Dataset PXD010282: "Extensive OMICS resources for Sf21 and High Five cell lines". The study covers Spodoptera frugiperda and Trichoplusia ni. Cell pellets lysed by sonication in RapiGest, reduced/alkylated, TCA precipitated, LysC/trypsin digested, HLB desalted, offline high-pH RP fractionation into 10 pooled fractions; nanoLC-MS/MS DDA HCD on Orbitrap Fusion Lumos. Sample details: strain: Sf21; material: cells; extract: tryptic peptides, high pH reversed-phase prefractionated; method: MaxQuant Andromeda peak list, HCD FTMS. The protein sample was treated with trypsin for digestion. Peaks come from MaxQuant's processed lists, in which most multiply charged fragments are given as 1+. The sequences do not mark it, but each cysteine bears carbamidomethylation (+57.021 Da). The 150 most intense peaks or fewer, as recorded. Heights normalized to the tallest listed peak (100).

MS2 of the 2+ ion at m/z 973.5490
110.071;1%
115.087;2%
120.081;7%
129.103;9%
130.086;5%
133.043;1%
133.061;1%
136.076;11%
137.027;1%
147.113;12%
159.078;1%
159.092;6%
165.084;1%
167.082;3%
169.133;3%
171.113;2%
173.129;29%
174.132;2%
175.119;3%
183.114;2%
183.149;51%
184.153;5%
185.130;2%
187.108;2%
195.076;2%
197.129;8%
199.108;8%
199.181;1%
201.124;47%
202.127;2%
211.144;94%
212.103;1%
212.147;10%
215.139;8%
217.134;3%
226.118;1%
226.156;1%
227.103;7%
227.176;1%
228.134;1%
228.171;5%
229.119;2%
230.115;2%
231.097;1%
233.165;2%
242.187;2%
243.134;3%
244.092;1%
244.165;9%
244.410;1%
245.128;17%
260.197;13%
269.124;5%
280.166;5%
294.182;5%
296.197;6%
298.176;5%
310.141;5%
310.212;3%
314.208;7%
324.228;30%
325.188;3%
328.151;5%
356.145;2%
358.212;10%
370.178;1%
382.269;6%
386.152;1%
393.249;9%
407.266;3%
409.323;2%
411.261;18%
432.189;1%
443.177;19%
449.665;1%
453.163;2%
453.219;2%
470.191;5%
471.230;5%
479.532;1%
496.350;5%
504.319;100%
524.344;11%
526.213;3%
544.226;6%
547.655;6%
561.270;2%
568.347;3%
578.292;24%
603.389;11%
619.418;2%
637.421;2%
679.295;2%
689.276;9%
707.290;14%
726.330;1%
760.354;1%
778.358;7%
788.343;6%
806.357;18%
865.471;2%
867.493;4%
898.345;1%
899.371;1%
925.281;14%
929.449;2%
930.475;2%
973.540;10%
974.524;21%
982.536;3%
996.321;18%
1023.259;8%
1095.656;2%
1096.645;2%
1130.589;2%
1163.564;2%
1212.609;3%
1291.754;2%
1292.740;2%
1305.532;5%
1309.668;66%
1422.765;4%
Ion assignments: 120.081 is Imm-F | 129.103 is y1-H2O | 130.086 is y1-NH3 | 136.076 is Imm-Y | 147.113 is y1 | 169.133 is int. VP-CO | 171.113 is int. PT-CO | 173.129 is a2 | 174.132 is a2 M+1 | 183.114 is b2-H2O | 183.149 is int. LP-CO | 184.153 is int. LP-CO M+1 | 197.129 is int. VP | 199.108 is int. PT | 199.181 is int. LL-CO | 201.124 is b2 | 202.127 is b2 M+1 | 211.144 is int. LP | 212.147 is int. LP M+1 | 217.134 is int. PF-CO | 227.176 is int. LL | 231.097 is int. TE | 242.187 is y2-H2O | 245.128 is int. PF | 260.197 is y2 | 296.197 is b3-H2O | 310.141 is int. PTE-H2O | 314.208 is b3 | 324.228 is int. LLP | 328.151 is int. PTE | 358.212 is int. PFI | 393.249 is b4-H2O | 407.266 is y3 | 411.261 is b4 | 443.177 is int. PTED | 496.350 is a5 | 504.319 is y4 | 524.344 is b5 | 544.226 is int. PTEDT | 603.389 is y5 | 619.418 is b6-H2O | 707.290 is int. PTEDTY | 867.493 is y7 | 982.536 is y8 | 1212.609 is y10 | 1309.668 is y11 | 1422.765 is y12
ID: SLLPLLPTEDTYVPFIK [firm]
Molecular formula: C94H148N18O26; Explained intensity: 69%